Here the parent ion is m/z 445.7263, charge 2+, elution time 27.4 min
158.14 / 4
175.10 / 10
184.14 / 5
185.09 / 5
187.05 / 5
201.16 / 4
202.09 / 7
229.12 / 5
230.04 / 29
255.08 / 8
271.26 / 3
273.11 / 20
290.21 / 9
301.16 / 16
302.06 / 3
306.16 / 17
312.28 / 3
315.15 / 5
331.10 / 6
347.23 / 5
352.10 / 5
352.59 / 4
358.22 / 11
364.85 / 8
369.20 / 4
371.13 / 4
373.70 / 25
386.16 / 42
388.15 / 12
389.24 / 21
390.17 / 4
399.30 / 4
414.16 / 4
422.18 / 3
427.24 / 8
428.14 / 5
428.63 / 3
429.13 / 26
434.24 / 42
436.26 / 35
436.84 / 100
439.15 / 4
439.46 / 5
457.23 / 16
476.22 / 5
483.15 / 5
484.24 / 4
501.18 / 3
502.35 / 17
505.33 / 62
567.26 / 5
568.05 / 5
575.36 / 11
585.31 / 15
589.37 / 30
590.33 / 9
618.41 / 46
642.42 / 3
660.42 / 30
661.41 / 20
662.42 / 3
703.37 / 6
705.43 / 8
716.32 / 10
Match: GSQLAQMR 99%
Theoretical neutral mass: 889.4440 Da
Error: -6.7 ppm
Stretches of unproven order: G1-S2
Identified fragments:
p-H2O(2+) 436.84
y4 505.33
y5 618.41
y3 434.24
b4 386.16
y6(2+) 373.70
b3 273.11
y2 306.16
b5 457.23
b6 585.31
a4 358.22
b7 716.32
y1 175.10
b3-H2O 255.08
b6-H2O 567.26
b5-H2O 439.15
b4-NH3 369.20
y1-NH3 158.14

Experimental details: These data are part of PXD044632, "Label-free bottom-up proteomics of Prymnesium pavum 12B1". Taxonomy: Prymnesium parvum. Sample details: strain: 12B1; material: lyophilized cell pellet; extract: tryptic peptides (urea/SDS lysate). Protein cleavage by trypsin. Recorded with CID fragmentation (instrument: Orbitrap Fusion). Fragment tolerance: 0.5 m/z.